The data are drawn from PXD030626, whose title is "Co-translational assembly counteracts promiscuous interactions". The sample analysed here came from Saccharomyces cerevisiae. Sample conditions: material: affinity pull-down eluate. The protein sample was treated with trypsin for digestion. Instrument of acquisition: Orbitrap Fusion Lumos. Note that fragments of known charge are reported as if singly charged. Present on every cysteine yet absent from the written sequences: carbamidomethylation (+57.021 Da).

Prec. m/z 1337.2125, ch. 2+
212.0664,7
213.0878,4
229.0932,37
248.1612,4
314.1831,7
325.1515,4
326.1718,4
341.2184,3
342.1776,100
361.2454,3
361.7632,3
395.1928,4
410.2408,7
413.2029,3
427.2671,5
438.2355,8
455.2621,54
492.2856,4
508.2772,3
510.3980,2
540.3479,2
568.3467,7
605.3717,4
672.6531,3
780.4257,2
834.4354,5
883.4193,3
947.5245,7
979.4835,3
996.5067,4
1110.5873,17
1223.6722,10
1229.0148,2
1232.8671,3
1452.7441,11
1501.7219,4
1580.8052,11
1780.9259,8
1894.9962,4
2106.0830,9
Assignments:
- 248.1612: y2
- 361.2454: y3
- 492.2856: y4
- 605.3717: y5
- 834.4354: y7
- 947.5245: y8
- 1110.5873: y9
- 1223.6722: y10
- 1452.7441: y12
- 1580.8052: y13
- 1780.9259: y15
- 2106.0830: y18
- 229.0932: b2
- 342.1776: b3
- 455.2621: b4
- 568.3467: b5
- 780.4257: b7
- 996.5067: y17-17^2
- 212.0664: b2-17
- 325.1515: b3-17
- 438.2355: b4-17
- 314.1831: a3
- 427.2671: a4
- 540.3479: a5
- 213.0878: PD internal
- 326.1718: IPD internal
- 341.2184: NLL internal
- 413.2029: PDLS internal
Assignment: NNLLIPDLSIQNDIYLNDLMITK - very strong
Calculated mass: 2672.4095 Da
Precursor error: +0.4 ppm
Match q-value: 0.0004
Source protein: 26S proteasome regulatory subunit RPN12 (RPN12, P32496)
Position in protein: 37-59
Taxon: Saccharomyces cerevisiae
Neutral mass: 2672.410 Da
Residues whose order the peaks leave open: P6-D7, S9-I10, N12-D13, N17-D18, T22-K23